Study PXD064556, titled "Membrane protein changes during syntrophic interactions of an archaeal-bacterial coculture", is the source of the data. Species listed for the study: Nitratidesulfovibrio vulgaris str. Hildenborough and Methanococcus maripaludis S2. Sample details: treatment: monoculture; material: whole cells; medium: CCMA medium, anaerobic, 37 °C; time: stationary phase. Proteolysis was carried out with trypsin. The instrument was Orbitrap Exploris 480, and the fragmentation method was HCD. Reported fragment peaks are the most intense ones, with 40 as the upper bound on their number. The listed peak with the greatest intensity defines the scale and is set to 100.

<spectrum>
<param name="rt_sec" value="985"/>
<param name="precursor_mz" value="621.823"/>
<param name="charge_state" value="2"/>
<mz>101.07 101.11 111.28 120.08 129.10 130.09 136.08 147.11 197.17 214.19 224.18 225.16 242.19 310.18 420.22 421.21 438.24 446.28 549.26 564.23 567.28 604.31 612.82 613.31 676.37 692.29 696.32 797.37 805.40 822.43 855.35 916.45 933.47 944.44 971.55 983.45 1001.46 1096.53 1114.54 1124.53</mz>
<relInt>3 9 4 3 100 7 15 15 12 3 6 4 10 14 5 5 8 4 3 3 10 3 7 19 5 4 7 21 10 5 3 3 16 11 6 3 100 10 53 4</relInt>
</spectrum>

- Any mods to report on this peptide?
  No.

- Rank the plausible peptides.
  KLGFTEEQYK
Confidence in the match: firm, 99%

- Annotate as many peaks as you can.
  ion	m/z
imm(Q)	101.07
a1	101.11
imm(F)	120.08
y1-H2O	129.10
y1-NH3	130.09
imm(Y)	136.08
y1	147.11
a2	214.19
b2-H2O	224.18
b2-NH3	225.16
b2	242.19
y2	310.18
y3-H2O	420.22
y3-NH3	421.21
y3	438.24
b4	446.28
y4-H2O	549.26
y4	567.28
precursor-H2O 2+	612.82
precursor-NH3 2+	613.31
b6	676.37
y5	696.32
y6	797.37
b7	805.40
b8-NH3	916.45
b8	933.47
y7	944.44
y8-H2O	983.45
y8	1001.46
b9	1096.53
y9	1114.54